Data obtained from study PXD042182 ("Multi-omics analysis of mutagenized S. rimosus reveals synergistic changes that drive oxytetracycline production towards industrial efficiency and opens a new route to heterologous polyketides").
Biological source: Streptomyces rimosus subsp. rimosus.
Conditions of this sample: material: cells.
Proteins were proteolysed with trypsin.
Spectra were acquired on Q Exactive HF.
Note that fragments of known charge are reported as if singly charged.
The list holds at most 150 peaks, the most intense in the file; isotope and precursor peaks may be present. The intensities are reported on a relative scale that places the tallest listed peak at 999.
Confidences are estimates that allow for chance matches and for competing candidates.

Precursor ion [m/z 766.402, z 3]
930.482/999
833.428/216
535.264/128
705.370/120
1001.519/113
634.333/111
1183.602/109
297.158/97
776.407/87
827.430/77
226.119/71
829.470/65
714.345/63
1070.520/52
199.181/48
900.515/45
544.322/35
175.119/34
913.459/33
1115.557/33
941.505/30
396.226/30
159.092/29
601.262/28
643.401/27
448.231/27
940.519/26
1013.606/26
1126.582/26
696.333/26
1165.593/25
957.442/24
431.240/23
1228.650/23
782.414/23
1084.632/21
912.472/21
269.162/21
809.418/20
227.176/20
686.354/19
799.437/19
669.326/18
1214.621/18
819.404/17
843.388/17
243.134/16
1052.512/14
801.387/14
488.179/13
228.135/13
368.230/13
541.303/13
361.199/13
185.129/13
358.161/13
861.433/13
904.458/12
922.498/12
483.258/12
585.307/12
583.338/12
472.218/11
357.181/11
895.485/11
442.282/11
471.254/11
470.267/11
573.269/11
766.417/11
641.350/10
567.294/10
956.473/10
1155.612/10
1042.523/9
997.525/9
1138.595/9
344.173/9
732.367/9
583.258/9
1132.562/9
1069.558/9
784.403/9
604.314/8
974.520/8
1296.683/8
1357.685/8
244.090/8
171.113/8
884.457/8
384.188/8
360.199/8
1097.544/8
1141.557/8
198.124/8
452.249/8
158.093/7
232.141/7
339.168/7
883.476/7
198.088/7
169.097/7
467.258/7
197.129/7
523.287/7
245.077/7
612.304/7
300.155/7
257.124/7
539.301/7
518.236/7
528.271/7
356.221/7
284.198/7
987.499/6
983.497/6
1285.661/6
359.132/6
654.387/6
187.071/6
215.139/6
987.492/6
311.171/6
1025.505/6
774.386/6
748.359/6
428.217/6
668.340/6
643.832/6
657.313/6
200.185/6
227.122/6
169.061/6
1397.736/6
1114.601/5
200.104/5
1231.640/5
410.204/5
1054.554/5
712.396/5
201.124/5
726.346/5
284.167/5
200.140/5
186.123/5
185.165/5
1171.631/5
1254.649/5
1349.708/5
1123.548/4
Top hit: LIGWDEILEGGLAPGAAVSSWR - secure
Calculated monoisotopic mass: 2296.1852 Da
Matched intensity: 73%
Bond coverage: 19 of 21
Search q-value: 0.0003
Protein match: beta-N-acetylhexosaminidase (exo I2, A0ABY3Z5X8)
Neutral mass: 2296.184 Da
Order not fixed by the main ion series: W4-D5
Peaks accounted for: 930.482 is y9, 833.428 is y8, 535.264 is y4, 705.370 is y6, 1001.519 is y10, 634.333 is y5, 1183.602 is b11, 297.158 is APGA internal, 776.407 is y7, 827.430 is b7, 226.119 is APG internal, 714.345 is b6, 199.181 is a2, 175.119 is y1, 913.459 is y9-NH3, 396.226 is PGAAV internal, 159.092 is imm W, 448.231 is y3, 940.519 is b8, 1126.582 is b10, 696.333 is b6-H2O, 1165.593 is b11-H2O, 1228.650 is y13, 912.472 is y9-H2O, 809.418 is b7-H2O, 227.176 is b2, 686.354 is a6, 799.437 is a7, 243.134 is EI internal, 488.179 is GWDE internal, 228.135 is GGL internal, 361.199 is y2, 185.129 is LA internal, 358.161 is DEI internal, 922.498 is b8-H2O, 483.258 is PGAAVS internal, 585.307 is b5, 472.218 is IGWD internal, 567.294 is b5-H2O, 1155.612 is a11, 344.173 is y2-NH3, 1069.558 is b9, 1296.683 is b12, 1357.685 is y14, 171.113 is IG internal, 158.093 is y1-NH3, 169.097 is AP internal, 245.077 is DE internal, 300.155 is LEG internal, 518.236 is y4-NH3, 356.221 is EIL internal, 284.198 is b3, 187.071 is EG internal, 215.139 is EI-CO internal, 200.185 is a2 iso1, 227.122 is APG internal iso1, 169.061 is EG-H2O internal, 1114.601 is y11, 200.104 is GAA internal, 1171.631 is y12, 1349.708 is b13-H2O